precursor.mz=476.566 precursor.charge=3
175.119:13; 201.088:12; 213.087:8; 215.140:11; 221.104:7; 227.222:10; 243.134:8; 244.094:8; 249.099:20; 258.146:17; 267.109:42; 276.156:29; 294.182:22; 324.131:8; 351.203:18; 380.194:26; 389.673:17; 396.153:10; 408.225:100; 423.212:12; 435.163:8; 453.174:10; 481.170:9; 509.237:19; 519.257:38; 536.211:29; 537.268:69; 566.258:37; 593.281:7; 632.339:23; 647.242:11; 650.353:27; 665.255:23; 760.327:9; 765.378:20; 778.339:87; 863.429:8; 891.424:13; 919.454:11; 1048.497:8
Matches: {"IEHEGPDLEGGFK": "99%"}
Matched intensity: 79%; Cleavages seen: 10 of 12; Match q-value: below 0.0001; Species: Danio rerio; Measured neutral mass: 1426.676 Da; Order not fixed by the main ion series: I1-E2, F12-K13
Assigned peaks: 213.087 -> internal-PD | 215.140 -> a2 | 243.134 -> b2 | 244.094 -> internal-EGG | 249.099 -> internal-EH-H2O | 267.109 -> internal-EH | 294.182 -> y2 | 324.131 -> internal-HEG | 351.203 -> y3 | 380.194 -> b3 | 389.673 -> b7^2 | 396.153 -> internal-EHE | 408.225 -> y4 | 453.174 -> internal-EHEG | 509.237 -> b4 | 519.257 -> y5-H2O | 537.268 -> y5 | 566.258 -> b5 | 593.281 -> y11^2 | 632.339 -> y6-H2O | 650.353 -> y6 | 760.327 -> b7-H2O | 765.378 -> y7 | 778.339 -> b7 | 863.429 -> a8 | 891.424 -> b8 | 919.454 -> y9 | 1048.497 -> y10

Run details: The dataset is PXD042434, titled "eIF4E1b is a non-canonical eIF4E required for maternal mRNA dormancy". Species: Danio rerio. Cleaved with trypsin. Note that fragmentation was by HCD.